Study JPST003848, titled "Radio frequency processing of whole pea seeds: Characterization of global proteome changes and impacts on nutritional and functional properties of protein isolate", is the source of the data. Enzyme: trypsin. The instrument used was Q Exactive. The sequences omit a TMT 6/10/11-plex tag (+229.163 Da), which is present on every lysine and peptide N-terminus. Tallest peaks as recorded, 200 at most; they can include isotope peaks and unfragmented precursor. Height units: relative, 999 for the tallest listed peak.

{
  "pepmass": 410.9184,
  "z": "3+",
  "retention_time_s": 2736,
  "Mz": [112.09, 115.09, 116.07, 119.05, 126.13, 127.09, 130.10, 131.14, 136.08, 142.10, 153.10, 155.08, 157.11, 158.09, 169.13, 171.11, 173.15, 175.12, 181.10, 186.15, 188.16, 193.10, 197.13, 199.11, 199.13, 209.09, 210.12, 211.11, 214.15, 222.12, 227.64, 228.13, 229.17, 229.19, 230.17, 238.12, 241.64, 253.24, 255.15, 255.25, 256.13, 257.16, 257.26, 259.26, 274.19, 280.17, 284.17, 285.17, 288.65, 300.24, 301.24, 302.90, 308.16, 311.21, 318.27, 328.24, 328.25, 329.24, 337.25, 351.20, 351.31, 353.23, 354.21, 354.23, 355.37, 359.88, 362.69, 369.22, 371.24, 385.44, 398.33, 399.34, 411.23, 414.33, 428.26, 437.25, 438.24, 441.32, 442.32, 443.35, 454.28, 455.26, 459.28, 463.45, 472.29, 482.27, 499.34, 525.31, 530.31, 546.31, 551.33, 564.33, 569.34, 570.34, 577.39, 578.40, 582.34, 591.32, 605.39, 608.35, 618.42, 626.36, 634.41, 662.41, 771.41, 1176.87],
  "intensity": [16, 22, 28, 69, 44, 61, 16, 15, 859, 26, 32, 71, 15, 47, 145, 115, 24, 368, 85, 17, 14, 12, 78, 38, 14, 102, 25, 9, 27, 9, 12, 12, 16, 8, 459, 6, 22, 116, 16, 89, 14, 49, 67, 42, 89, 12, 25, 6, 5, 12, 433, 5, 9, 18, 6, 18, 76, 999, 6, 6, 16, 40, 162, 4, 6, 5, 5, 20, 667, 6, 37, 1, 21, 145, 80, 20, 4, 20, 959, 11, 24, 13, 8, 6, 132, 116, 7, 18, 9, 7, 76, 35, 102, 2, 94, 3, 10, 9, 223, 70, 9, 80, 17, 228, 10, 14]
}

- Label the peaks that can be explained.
  y1 +R at 175.12; y2 +V at 274.19; y3 +P at 371.24; y4 +T at 472.29; y5 +P at 569.34; y6 +G at 626.36; b1 +V at 329.24; b2 +L at 442.32; b3 +Y at 605.39; b4 +G at 662.41; y1-H2O at 157.11; y1-NH3 at 158.09; y2-NH3 at 257.16; y3-H2O at 353.23; y3-NH3 at 354.21; y4-H2O at 454.28; y4-NH3 at 455.26; y4-H2O^2 at 227.64; y4-NH3^2 at 228.13; y5-H2O at 551.33; y6-H2O at 608.35; y7-H2O at 771.41; a1 at 301.24; a2 at 414.33; a3 at 577.39; a4 at 634.41; internal GP-CO at 127.09; internal GP at 155.08; internal PV-CO at 169.13; internal PT-CO at 171.11; internal PT-H2O at 181.10; internal PV at 197.13; internal PT at 199.11; internal GPT-H2O at 238.12; internal GPT at 256.13; imm. R-NH3 at 112.09; imm. Y at 136.08; whole tag at 230.17; reporter at 126.13; reporter at 131.14; y3-H2O M+1 at 354.23; y5 M+1 at 570.34; a3 M+1 at 578.40

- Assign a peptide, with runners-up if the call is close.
  VLYGPTPVR (secure, 99%)